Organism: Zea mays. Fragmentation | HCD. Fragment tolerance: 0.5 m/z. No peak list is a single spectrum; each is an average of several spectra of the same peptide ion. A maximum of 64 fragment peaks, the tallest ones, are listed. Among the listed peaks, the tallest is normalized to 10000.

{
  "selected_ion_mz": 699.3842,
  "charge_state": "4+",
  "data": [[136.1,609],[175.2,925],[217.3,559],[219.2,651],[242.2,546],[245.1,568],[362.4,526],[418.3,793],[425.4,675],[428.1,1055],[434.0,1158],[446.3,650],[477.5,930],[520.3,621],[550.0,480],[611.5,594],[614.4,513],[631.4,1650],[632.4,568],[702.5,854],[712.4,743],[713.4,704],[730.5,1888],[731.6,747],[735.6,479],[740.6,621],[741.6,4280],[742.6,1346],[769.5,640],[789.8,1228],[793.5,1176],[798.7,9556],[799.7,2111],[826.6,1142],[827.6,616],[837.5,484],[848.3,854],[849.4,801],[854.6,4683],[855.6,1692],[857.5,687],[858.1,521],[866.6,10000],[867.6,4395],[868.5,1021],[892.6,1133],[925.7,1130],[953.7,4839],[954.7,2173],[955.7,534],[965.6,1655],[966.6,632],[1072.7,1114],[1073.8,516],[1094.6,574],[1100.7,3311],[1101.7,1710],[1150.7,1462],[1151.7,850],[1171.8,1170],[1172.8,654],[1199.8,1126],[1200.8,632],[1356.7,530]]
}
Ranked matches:
  RLLEATGIVFVPGSGFGQVPGTWHIR [0.99]
PTMs: none
Elemental formula: C130H200N36O33
Interpreted peaks: 866.6 = y7 | 798.7 = y15^2 | 953.7 = b9 | 854.6 = b8 | 867.6 = y7 M+1 | 741.6 = b7 | 1100.7 = b10 | 954.7 = b9 M+1 | 1101.7 = b10 M+1 | 855.6 = b8 M+1 | 965.6 = y8 | 1150.7 = y10 | 742.6 = b7 M+1 | 1171.8 = a11 | 434.0 = y7^2 | 826.6 = a8 | 925.7 = a9 | 1199.8 = b11 | 1072.7 = a10 | 428.1 = b8^2 | 477.5 = b9^2 | 175.2 = y1 | 848.3 = y16^2 | 1151.7 = y10 M+1 | 425.4 = y3 | 769.5 = y6 | 966.6 = y8 M+1 | 1200.8 = b11 M+1 | 740.6 = b15-18^2 | 611.5 = y4 | 242.2 = a2 | 837.5 = b8-17